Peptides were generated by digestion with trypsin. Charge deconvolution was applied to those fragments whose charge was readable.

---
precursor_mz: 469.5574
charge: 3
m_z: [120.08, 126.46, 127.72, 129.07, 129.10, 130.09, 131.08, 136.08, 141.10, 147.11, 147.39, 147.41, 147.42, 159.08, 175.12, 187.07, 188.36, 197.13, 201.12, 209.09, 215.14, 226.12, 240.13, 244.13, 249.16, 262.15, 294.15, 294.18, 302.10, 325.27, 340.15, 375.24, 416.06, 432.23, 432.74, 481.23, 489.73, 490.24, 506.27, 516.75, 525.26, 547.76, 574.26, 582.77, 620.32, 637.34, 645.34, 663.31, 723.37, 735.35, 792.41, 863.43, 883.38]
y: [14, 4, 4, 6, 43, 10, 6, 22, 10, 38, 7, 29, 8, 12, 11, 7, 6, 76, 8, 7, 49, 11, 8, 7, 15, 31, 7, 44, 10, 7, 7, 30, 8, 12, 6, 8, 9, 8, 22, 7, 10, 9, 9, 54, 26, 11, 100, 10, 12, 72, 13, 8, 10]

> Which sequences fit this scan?
EIDADKDNMLSR [0.99]

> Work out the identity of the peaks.
175.12 y1
215.14 a2
262.15 y2
302.10 int(DAD)
340.15 b3-H2O
375.24 y3
432.23 y7++
481.23 y8-NH3++
489.73 y8++
506.27 y4
516.75 y9-NH3++
525.26 y9++
574.26 y10-NH3++
582.77 y10++
620.32 y5
735.35 y6
863.43 y7
883.38 b8-H2O

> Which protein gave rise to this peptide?
peptidylprolyl isomerase (LOC113506142, A0A7E5WX97, Trichoplusia ni), residues 89 to 100.